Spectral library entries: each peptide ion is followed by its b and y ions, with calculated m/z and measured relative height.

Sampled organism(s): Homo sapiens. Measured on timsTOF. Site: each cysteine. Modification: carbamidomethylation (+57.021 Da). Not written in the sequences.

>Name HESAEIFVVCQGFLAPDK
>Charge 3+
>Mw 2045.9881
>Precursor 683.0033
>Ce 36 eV
m/z	RA	annotation
814.373	999	b7
407.690	772	b7^2
334.156	491	b6^2
430.230	391	y4
518.250	391	y9^2
359.193	370	y3
690.382	365	y6
457.224	338	b8^2
1012.510	333	b9
543.314	322	y5
667.305	312	b6
554.221	285	b5
747.395	259	y13^2
747.404	259	y7
913.441	243	b8
1035.493	238	y9
875.462	137	y8
1134.561	127	y10
1172.541	100	b10
END

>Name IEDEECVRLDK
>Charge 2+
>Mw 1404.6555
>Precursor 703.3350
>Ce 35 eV
m/z	RA	annotation
630.393	999	y5
1048.509	947	y8
1292.579	791	y10
243.134	780	b2
919.467	780	y7
1031.446	759	b8
1259.557	697	b10
776.277	666	b6
375.224	583	y3
531.325	583	y4
790.424	583	y6
616.246	479	b5
487.203	406	b4
1163.536	406	y9
358.161	250	b3
END

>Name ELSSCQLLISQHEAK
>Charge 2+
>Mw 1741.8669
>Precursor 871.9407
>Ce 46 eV
m/z	RA	annotation
417.198	999	b4
612.310	812	y5
931.455	801	b8
484.251	791	y4
330.166	708	b3
812.426	697	y7
705.287	687	b6
818.371	687	b7
1131.571	687	b10
699.342	677	y6
925.510	520	y8
1166.653	489	y10
1038.594	406	y9
END

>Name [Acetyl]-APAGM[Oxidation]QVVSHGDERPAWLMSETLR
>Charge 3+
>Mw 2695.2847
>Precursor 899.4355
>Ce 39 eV
m/z	RA	annotation
899.439	999	y15^2
899.429	799	b9
736.366	135	y6
744.885	124	y12^2
1036.488	123	b10
669.293	118	b13^2
604.772	100	b12^2
1208.536	95	b12
1243.599	49	y22^2
END

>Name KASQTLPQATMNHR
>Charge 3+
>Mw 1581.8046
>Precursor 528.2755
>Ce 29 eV
m/z	RA	annotation
477.732	999	y8^2
629.362	992	b6
854.473	646	b8
729.346	639	y6
857.405	571	y7
557.261	564	y4
636.324	489	b12^2
954.457	476	y8
658.309	469	y5
925.510	469	b9
415.230	442	b4
516.278	374	b5
426.221	360	y3
1067.542	197	y9
726.414	122	b7
END

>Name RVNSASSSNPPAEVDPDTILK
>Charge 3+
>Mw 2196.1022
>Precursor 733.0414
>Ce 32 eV
m/z	RA	annotation
647.848	999	y12^2
1100.583	624	y10
702.353	552	b7
500.744	547	b10^2
615.321	423	b6
835.418	413	y16^2
801.435	351	y7
903.428	346	b9
686.408	327	y6
704.870	307	y13^2
528.289	303	b5
1197.636	303	y11
789.385	288	b8
649.310	283	b13^2
373.281	269	y3
457.252	245	b4
900.504	221	y8
1029.546	192	y9
1000.481	178	b10
971.474	159	y19^2
1294.689	149	y12
END

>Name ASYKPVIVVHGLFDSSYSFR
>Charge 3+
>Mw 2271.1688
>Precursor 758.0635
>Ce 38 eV
m/z	RA	annotation
911.978	999	y16^2
861.374	659	y7
576.332	583	b11^2
976.025	507	y17^2
658.307	502	y11^2
746.347	497	y6
1008.442	451	y8
707.841	431	y12^2
409.219	426	y3
659.315	406	y5
632.874	396	b12^2
1315.607	390	y11
813.917	375	y14^2
450.235	340	b4
957.577	274	b9
547.287	264	b5
1178.548	243	y10
547.821	233	b10^2
572.283	193	y4
759.440	177	b7
1121.526	172	y9
646.356	147	b6
858.508	147	b8
END

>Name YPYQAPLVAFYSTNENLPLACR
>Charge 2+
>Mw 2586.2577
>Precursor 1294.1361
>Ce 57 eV
m/z	RA	annotation
843.451	999	y7
616.324	700	y5
932.488	597	b8
833.419	528	b7
729.408	505	y6
552.245	413	b4
623.282	344	b5
END

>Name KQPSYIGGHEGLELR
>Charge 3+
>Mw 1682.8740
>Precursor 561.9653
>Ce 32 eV
m/z	RA	annotation
967.496	999	y9
587.351	940	y5
427.230	602	y7^2
484.751	579	b9^2
540.793	538	y10^2
257.161	532	b2
288.203	491	y2
455.741	467	y8^2
714.367	461	y13^2
853.453	450	y7
665.841	432	y12^2
1080.580	386	y10
484.251	368	y9^2
968.495	298	b9
716.394	257	y6
831.436	257	b8
1330.675	210	y12
910.474	193	y8
717.393	146	b6
1243.643	123	y11
END